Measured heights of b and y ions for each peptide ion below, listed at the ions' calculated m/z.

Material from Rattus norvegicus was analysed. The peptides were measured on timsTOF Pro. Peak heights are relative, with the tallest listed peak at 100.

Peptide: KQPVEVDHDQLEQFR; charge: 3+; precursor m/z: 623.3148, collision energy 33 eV
mz[257.161]=23.8 [b2] mz[354.214]=24.1 [b3] mz[450.246]=18.1 [y3] mz[536.762]=23.8 [y8²⁺] mz[579.289]=23.4 [y4]
mz[582.325]=17.0 [b5] mz[588.786]=51.1 [b10²⁺] mz[594.276]=33.0 [y9²⁺] mz[643.810]=27.0 [y10²⁺] mz[645.328]=29.1 [b11²⁺]
mz[692.373]=21.3 [y5] mz[708.331]=56.0 [y11²⁺] mz[709.849]=13.1 [b12²⁺] mz[757.865]=23.4 [y12²⁺] mz[796.420]=24.5 [b7]
mz[806.392]=100.0 [y13²⁺] mz[820.431]=9.2 [y6] mz[870.421]=30.2 [y14²⁺] mz[935.458]=19.2 [y7] mz[1048.506]=18.8 [b9]
mz[1072.517]=18.4 [y8] mz[1187.544]=18.8 [y9] mz[1415.655]=13.1 [y11]

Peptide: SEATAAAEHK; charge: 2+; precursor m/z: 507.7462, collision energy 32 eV
mz[217.082]=16.6 [b2] mz[284.172]=30.0 [y2] mz[288.119]=13.0 [b3] mz[389.167]=8.9 [b4] mz[413.214]=13.6 [y3]
mz[460.204]=4.6 [b5] mz[484.251]=21.1 [y4] mz[531.241]=4.9 [b6] mz[555.289]=49.5 [y5] mz[602.278]=1.2 [b7]
mz[626.326]=100.0 [y6] mz[727.373]=99.8 [y7] mz[731.321]=2.4 [b8] mz[798.410]=99.6 [y8] mz[868.380]=2.6 [b9]
mz[927.453]=6.3 [y9]

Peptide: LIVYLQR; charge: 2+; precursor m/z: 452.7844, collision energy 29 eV
mz[227.175]=24.7 [b2] mz[303.178]=22.8 [y2] mz[416.262]=22.5 [y3] mz[579.325]=32.2 [y4] mz[678.393]=100.0 [y5]
mz[791.477]=27.6 [y6]

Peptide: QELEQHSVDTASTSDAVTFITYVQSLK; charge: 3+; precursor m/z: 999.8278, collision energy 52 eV
mz[258.108]=32.0 [b2] mz[260.197]=27.6 [y2] mz[347.229]=12.1 [y3] mz[369.213]=44.4 [y6²⁺] mz[371.193]=20.5 [b3]
mz[426.696]=15.5 [b7²⁺] mz[475.287]=36.4 [y4] mz[476.230]=26.6 [b8²⁺] mz[476.279]=37.7 [y8²⁺] mz[500.235]=21.9 [b4]
mz[574.356]=68.7 [y5] mz[584.267]=40.1 [b10²⁺] mz[619.786]=36.7 [b11²⁺] mz[628.294]=20.9 [b5] mz[663.302]=33.0 [b12²⁺]
mz[685.390]=33.3 [y12²⁺] mz[713.826]=8.8 [b13²⁺] mz[737.419]=95.9 [y6] mz[757.342]=25.2 [b14²⁺] mz[765.353]=19.2 [b6]
mz[814.855]=73.0 [b15²⁺] mz[838.467]=60.9 [y7] mz[850.374]=49.8 [b16²⁺] mz[852.385]=21.2 [b7] mz[899.908]=22.6 [b17²⁺]
mz[950.432]=25.6 [b18²⁺] mz[951.453]=40.4 [b8] mz[951.551]=100.0 [y8] mz[1066.480]=20.5 [b9] mz[1080.508]=25.9 [b20²⁺]
mz[1098.619]=27.3 [y9] mz[1131.032]=21.9 [b21²⁺] mz[1199.667]=60.9 [y10] mz[1238.565]=28.6 [b11] mz[1298.735]=26.6 [y11]
mz[1314.145]=37.4 [y24²⁺] mz[1325.597]=12.1 [b12] mz[1369.773]=17.2 [y12] mz[1426.185]=13.1 [b26²⁺] mz[1426.645]=15.5 [b13]
mz[1628.703]=8.4 [b15] mz[1699.741]=22.9 [b16]

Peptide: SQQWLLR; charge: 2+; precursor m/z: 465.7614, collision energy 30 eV
mz[288.203]=61.2 [y2] mz[344.156]=22.4 [b3] mz[401.287]=32.6 [y3] mz[530.236]=18.9 [b4] mz[587.366]=57.7 [y4]
mz[643.320]=20.4 [b5] mz[715.425]=100.0 [y5] mz[843.484]=34.2 [y6]

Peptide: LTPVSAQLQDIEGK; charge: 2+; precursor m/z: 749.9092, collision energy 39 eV
mz[204.134]=100.0 [y2] mz[333.177]=86.0 [y3] mz[411.260]=86.9 [b4] mz[446.261]=59.7 [y4] mz[498.292]=19.3 [b5]
mz[561.288]=51.8 [y5] mz[569.329]=39.5 [b6] mz[689.346]=38.6 [y6] mz[697.388]=32.4 [b7] mz[802.430]=36.8 [y7]
mz[810.472]=82.5 [b8] mz[930.489]=57.9 [y8] mz[1001.526]=79.8 [y9] mz[1088.558]=50.0 [y10] mz[1187.627]=21.9 [y11]
mz[1284.679]=25.4 [y12] mz[1295.684]=7.9 [b12]

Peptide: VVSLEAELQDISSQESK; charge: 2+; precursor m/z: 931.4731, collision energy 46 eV
mz[286.176]=82.1 [b3] mz[363.187]=73.6 [y3] mz[399.260]=18.9 [b4] mz[491.246]=67.0 [y4] mz[528.303]=22.6 [b5]
mz[578.278]=100.0 [y5] mz[599.340]=62.3 [b6] mz[665.310]=91.5 [y6] mz[728.383]=82.1 [b7] mz[778.394]=26.4 [y7]
mz[841.467]=67.0 [b8] mz[893.421]=38.7 [y8] mz[969.525]=35.8 [b9] mz[1021.480]=65.1 [y9] mz[1134.564]=55.7 [y10]
mz[1263.606]=52.8 [y11] mz[1334.643]=36.8 [y12] mz[1463.686]=43.4 [y13] mz[1576.770]=42.5 [y14]

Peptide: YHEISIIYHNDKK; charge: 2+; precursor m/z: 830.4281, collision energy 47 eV
mz[301.130]=77.9 [b2] mz[430.172]=100.0 [b3] mz[504.278]=18.9 [y4] mz[543.256]=62.2 [b4] mz[630.288]=40.2 [b5]
mz[641.337]=66.2 [y5] mz[743.372]=32.3 [b6] mz[804.400]=73.2 [y6] mz[856.456]=55.9 [b7] mz[917.484]=35.4 [y7]
mz[1019.520]=33.9 [b8] mz[1030.568]=58.3 [y8] mz[1117.600]=44.9 [y9] mz[1156.579]=29.1 [b9] mz[1230.684]=32.3 [y10]
mz[1359.727]=48.0 [y11]

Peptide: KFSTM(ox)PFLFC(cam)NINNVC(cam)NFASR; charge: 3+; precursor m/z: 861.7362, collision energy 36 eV
mz[480.257]=45.3 [y4] mz[541.246]=64.9 [y9²⁺] mz[558.283]=56.4 [b9²⁺] mz[594.299]=30.8 [y5] mz[611.286]=100.0 [b5]
mz[638.299]=20.5 [b10²⁺] mz[695.320]=94.0 [b11²⁺] mz[734.825]=57.3 [y12²⁺] mz[751.862]=56.4 [b12²⁺] mz[754.330]=81.2 [y6]
mz[808.359]=42.7 [y13²⁺] mz[808.884]=48.7 [b13²⁺] mz[853.398]=58.1 [y7] mz[855.407]=59.8 [b7] mz[865.905]=47.0 [b14²⁺]
mz[915.439]=32.5 [b15²⁺] mz[938.435]=79.5 [y15²⁺] mz[967.441]=54.7 [y8] mz[968.491]=54.7 [b8] mz[986.961]=93.2 [y16²⁺]
mz[1081.484]=8.5 [y9] mz[1115.559]=57.3 [b9] mz[1154.519]=57.3 [y19²⁺] mz[1194.568]=58.1 [y10] mz[1275.590]=19.7 [b10]
mz[1308.611]=7.7 [y11]

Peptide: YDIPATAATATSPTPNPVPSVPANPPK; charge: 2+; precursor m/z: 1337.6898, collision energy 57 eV
mz[341.218]=54.2 [y3] mz[455.261]=100.0 [y4] mz[623.351]=97.2 [y6] mz[722.420]=30.6 [y7] mz[732.356]=95.8 [b7]
mz[803.393]=66.7 [b8] mz[906.504]=93.1 [y9] mz[975.478]=79.2 [b10] mz[1076.526]=75.0 [b11] mz[1102.625]=26.4 [y11]
mz[1163.558]=43.1 [b12] mz[1313.721]=73.6 [y13] mz[1511.822]=16.7 [y15]